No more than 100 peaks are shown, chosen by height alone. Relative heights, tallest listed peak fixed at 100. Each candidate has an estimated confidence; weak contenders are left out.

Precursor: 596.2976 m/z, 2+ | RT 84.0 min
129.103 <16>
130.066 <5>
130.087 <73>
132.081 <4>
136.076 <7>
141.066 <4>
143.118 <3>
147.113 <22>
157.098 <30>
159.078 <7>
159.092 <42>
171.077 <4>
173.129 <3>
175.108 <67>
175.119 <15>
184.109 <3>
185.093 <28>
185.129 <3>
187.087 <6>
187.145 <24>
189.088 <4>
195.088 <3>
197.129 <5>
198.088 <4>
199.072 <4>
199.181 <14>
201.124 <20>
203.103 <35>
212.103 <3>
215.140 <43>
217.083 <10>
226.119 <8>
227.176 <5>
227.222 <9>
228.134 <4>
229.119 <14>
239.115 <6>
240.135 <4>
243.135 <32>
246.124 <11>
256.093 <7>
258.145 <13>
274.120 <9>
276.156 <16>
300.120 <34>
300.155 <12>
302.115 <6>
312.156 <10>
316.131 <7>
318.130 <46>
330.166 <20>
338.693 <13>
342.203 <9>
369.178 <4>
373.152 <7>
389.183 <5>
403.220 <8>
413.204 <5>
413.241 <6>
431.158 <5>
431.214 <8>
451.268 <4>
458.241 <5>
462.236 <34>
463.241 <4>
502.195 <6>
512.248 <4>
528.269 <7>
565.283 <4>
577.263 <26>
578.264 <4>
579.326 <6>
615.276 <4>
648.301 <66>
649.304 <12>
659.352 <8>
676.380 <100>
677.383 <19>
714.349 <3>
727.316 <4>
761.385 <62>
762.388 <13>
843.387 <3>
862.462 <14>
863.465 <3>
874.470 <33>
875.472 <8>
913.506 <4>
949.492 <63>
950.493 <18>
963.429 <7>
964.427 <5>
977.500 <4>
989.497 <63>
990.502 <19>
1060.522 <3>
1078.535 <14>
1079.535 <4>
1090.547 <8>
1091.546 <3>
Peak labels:
147.113,y1+ +K
276.156,y2+ +E
462.236,y3+ +W
577.263,y4+ +D
648.301,y5+ +A
761.385,y6+ +L
874.470,y7+ +L
989.497,y8+ +D
1090.547,y9+ +T
203.103,b2+ +TT
318.130,b3+ +D
431.214,b4+ +L
129.103,y1-H2O+
130.087,y1-NH3+
258.145,y2-H2O+
185.093,b2-H2O+
300.120,b3-H2O+
413.204,b4-H2O+
175.108,a2+
403.220,a4+
185.129,internal LA
189.088,internal TD-CO
199.072,internal TD-H2O
199.181,internal LL-CO
201.124,internal DL-CO
217.083,internal TD
227.176,internal LL
229.119,internal DL
274.120,internal DW-CO
300.155,internal LAD
302.115,internal DW
312.156,internal TDL-H2O
316.131,internal WE
330.166,internal TDL
342.203,internal DLL
373.152,internal ADW
413.241,internal DLLA
431.158,internal DWE
502.195,internal ADWE
159.092,Imm-W
463.241,y3+ isotope
578.264,y4+ isotope
649.304,y5+ isotope
762.388,y6+ isotope
875.472,y7+ isotope
990.502,y8+ isotope
1091.546,y9+ isotope
Possible sequences:
1. TTDLLADWEK (prob. 0.99)
Modifications: none; Molecular formula: C53H82N12O19; Calculated monoisotopic mass: 1190.5819 Da; Mass error: -1.1 ppm; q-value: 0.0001; Source protein: Cytoplasmic dynein 1 heavy chain 1 (dync1h1, Q2LEK1); Taxon: Danio rerio

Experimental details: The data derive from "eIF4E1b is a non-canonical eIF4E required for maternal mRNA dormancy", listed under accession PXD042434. The sample is from Danio rerio. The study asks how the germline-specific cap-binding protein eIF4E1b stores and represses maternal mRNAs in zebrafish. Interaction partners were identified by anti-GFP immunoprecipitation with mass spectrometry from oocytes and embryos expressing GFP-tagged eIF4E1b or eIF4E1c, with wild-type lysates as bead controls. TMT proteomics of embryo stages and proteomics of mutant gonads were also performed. Proteolysis: trypsin. Peptides were fragmented with HCD.